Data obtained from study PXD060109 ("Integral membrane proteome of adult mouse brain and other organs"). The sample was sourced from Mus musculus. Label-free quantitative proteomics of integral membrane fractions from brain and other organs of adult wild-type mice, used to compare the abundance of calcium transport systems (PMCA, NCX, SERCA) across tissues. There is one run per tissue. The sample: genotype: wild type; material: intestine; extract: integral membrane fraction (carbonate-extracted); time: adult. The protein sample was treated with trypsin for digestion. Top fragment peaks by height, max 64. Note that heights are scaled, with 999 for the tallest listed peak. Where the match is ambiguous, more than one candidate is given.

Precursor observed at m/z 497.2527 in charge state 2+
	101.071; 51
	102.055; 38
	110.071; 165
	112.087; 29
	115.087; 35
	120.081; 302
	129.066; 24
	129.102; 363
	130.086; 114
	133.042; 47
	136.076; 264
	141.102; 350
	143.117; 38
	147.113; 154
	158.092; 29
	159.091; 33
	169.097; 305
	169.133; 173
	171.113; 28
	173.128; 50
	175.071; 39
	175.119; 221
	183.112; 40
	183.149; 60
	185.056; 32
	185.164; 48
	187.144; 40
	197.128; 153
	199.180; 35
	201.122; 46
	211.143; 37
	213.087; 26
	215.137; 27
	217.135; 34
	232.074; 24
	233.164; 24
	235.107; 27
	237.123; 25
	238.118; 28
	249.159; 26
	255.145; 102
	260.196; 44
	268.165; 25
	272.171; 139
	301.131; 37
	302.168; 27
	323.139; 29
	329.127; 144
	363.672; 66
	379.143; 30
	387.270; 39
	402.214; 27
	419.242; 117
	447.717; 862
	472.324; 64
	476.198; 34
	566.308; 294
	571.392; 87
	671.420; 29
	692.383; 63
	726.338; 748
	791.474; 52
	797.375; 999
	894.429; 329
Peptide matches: {"VPAC[Carbamidomethyl]FFPR": "near certain, 99%"}
Elemental formula: C47H68N12O10S | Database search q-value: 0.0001 | Source protein: Sucrase-isomaltase, intestinal (Mgam2-ps, A0A571BDS5) | Order not shown by the fragments: none
Matched peaks:
797.375 y6
447.717 y7++
726.338 y5
141.102 internal PA-CO
894.429 y7
169.097 internal PA
120.081 imm(F)
566.308 y4
175.119 y1
169.133 a2
197.128 b2
329.127 internal PAC[Carbamidomethyl]
272.171 y2
419.242 y3
255.145 y2-NH3
363.672 y5++
133.042 imm(C(cam))
476.198 internal PAC[Carbamidomethyl]F
379.143 internal AC[Carbamidomethyl]F
112.087 imm(R-NH3)
158.092 y1-NH3
402.214 y3-NH3
268.165 b3
232.074 internal AC[Carbamidomethyl]